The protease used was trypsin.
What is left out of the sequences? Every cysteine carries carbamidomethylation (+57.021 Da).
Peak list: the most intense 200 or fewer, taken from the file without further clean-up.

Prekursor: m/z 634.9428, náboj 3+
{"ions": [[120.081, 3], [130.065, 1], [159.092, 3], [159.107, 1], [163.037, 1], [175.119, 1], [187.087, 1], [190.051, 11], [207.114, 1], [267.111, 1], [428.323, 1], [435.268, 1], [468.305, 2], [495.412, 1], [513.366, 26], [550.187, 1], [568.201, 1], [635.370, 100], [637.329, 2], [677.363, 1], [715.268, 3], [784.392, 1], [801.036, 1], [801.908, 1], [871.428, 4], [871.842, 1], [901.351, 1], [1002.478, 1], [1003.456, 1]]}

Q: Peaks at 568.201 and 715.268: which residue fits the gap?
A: The spacing comes out at 147.067. That corresponds to phenylalanine (F), residue mass 147.068.

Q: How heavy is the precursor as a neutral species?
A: 1901.807 Da, the result of (m/z minus 1.00728) times 3.

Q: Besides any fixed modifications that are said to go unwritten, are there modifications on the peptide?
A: No, none to report.

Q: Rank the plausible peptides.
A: HEDGEFWMSFSDFLR
How sure: very strong
Could also be: none close

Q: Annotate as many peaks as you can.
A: y7 at 871.428 | imm(F) at 120.081 | b6 at 715.268 | imm(W) at 159.092 | y5 at 637.329 | b7 at 901.351 | b5 at 568.201 | y6 at 784.392 | y1 at 175.119 | y8 at 1002.478 | y3 at 435.268 | b5-H2O at 550.187 | b2 at 267.111